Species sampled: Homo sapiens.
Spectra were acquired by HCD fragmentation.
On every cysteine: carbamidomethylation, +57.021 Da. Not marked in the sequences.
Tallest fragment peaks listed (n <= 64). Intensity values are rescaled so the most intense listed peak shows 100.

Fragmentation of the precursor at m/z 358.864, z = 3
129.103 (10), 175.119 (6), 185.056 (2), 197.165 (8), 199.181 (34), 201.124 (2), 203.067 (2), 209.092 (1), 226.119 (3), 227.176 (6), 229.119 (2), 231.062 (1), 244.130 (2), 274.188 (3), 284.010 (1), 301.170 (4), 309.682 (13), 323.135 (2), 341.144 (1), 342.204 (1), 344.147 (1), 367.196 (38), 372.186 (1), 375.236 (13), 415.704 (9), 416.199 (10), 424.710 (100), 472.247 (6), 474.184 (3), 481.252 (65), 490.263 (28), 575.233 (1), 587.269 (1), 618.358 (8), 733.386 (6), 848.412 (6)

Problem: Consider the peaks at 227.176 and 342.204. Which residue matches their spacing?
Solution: gap=115.028; residue=aspartate (D); residue mass=115.027

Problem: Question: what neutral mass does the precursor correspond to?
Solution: A neutral mass of 1073.570 Da follows from (m/z − 1.00728) × 3.

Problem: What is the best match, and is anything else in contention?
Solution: LIDDKDTVR
ID confidence: 99%

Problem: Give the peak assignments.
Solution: y1 at 175.119; a2 at 199.181; internal TV at 201.124; internal DD-CO at 203.067; b2 at 227.176; internal ID at 229.119; internal DD at 231.062; internal DK at 244.130; y2 at 274.188; y5-NH3^2 at 301.170; y5^2 at 309.682; b3 at 342.204; internal IDD at 344.147; y6^2 at 367.196; y3 at 375.236; y7-H2O^2 at 415.704; y7-NH3^2 at 416.199; y7^2 at 424.710; y4-H2O at 472.247; internal DDKD at 474.184; y8^2 at 481.252; y4 at 490.263; y5 at 618.358; y6 at 733.386; y7 at 848.412

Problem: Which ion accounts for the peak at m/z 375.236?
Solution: The peak at m/z 375.236 comes from y3, that is, the last 3 residues (TVR), charge 1+.

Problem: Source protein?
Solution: 5'(3')-deoxyribonucleotidase, cytosolic type (NT5C, Q8TCD5), residues 142 to 150.

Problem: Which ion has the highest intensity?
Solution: m/z 424.710 is due to y7^2, that is, the last 7 residues (DDKDTVR), charge 2+.